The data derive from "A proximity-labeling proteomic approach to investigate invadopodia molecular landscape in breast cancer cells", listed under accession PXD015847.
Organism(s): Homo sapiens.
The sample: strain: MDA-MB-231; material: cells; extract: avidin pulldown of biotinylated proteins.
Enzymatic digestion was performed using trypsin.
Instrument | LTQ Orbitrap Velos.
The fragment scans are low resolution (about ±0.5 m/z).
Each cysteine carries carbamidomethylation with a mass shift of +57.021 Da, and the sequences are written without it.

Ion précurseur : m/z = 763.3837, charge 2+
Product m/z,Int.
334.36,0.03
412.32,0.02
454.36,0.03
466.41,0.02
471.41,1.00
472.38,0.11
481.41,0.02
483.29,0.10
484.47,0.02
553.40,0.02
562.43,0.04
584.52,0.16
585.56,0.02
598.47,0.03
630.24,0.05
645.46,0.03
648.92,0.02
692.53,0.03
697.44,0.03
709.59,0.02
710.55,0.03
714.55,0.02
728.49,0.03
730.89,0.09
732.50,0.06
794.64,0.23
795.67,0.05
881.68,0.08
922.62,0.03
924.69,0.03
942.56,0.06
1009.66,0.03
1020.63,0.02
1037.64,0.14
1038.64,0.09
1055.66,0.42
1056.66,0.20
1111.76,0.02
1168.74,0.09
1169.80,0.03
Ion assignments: y4 471.41; y5 584.52; y6 697.44; y7 794.64; y8 881.68; y10 1111.76; y11 1168.74; y12++ 648.92; y13++ 692.53; b7 645.46; b8 732.50; b10 942.56; b11 1055.66; y4-NH3 454.36; b8-H2O 714.55; b10-H2O 924.69; b11-H2O 1037.64; y4 iso1 472.38; y5 iso1 585.56; y7 iso1 795.67; b11 iso1 1056.66; y11 iso1 1169.80
Proposed sequence: AASQGS(fo)DSPLLPAQR [more likely than not, 80%]